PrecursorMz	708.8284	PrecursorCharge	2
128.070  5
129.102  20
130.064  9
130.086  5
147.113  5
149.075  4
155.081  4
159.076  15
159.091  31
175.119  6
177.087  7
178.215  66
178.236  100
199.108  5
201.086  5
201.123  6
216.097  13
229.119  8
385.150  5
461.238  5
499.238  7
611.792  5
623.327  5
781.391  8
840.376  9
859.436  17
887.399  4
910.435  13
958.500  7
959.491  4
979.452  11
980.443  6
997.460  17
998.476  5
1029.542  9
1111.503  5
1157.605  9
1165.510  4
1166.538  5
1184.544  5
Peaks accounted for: 177.087 (y2 +TG), 623.327 (b6), 781.391 (b8 +SA), 910.435 (b9 +E), 997.460 (b10 +S), 499.238 (b10^2+), 159.076 (y2-H2O), 216.097 (y3-H2O), 979.452 (b10-H2O), 980.443 (b10-NH3), 611.792 (b12-H2O^2+), 159.091 (immonium W)
Best match: KAGHQTSAESWGTG (fairly confident, 90%)
PTMs: none; Formula: C59H89N19O22; Theoretical neutral mass: 1415.6430 Da; Intensity explained: 29%; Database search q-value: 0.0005; Observed mass: 1415.642 Da; Stretches of unproven order: K1-T6, S7-A8, W11-G12, T13-G14

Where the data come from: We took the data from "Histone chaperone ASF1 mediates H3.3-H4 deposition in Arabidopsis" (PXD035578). The sample originates from Arabidopsis thaliana. The peptides result from digestion with trypsin. Note that fragmentation was by HCD.